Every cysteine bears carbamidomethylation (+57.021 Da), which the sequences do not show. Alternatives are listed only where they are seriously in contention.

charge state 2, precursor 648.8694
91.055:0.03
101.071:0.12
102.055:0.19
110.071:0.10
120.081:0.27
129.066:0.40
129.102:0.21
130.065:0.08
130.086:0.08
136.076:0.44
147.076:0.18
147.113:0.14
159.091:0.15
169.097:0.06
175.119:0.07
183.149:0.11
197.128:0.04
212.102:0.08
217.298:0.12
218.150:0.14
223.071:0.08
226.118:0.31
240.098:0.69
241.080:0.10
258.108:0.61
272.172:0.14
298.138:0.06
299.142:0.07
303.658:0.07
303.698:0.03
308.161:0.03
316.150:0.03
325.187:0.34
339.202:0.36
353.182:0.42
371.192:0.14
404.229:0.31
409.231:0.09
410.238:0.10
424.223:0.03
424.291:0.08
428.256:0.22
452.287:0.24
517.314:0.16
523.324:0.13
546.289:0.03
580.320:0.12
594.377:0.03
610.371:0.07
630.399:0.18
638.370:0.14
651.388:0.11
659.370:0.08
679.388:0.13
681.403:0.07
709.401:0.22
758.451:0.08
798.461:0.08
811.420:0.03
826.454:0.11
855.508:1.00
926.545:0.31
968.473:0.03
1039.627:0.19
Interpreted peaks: 855.508 = y7, 240.098 = b2-H2O, 258.108 = b2, 353.182 = b3-H2O, 339.202 = internal PQL, 226.118 = internal PQ, 926.545 = y8, 404.229 = y3, 452.287 = internal PQLL, 428.256 = y7 2+, 709.401 = internal PQLLWA, 129.102 = y1-H2O, 1039.627 = y9, 102.055 = a1, 630.399 = y5, 517.314 = y4, 159.091 = Imm-W, 638.370 = internal PQLLW, 371.192 = b3, 147.113 = y1, 218.150 = y2, 101.071 = Imm-Q, 241.080 = b2-NH3, 410.238 = internal QIAP, 130.086 = y1-NH3, 758.451 = y6, 169.097 = internal AP, 424.223 = b4-H2O
Ranking:
  EQIAPQLLWAK [99%]
Molecular formula: C61H97N15O16
Precursor mass error: +0.4 ppm
Backbone bonds with an ion: 9 of 10
From protein: Phosphotransferase family protein (IGS65_005795, A0AAX1K1D4)
Protein positions: 47-57
Protein's organism: Streptococcus mutans
Precursor neutral mass: 1295.724 Da
Residues whose order the peaks leave open: E1-Q2

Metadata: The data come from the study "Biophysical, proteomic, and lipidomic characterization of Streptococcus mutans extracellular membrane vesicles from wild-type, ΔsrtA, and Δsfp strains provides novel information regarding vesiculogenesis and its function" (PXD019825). Sample source (organism): Streptococcus mutans serotype C. Proteins were proteolysed with trypsin. Instrument for these spectra: Q Exactive HF.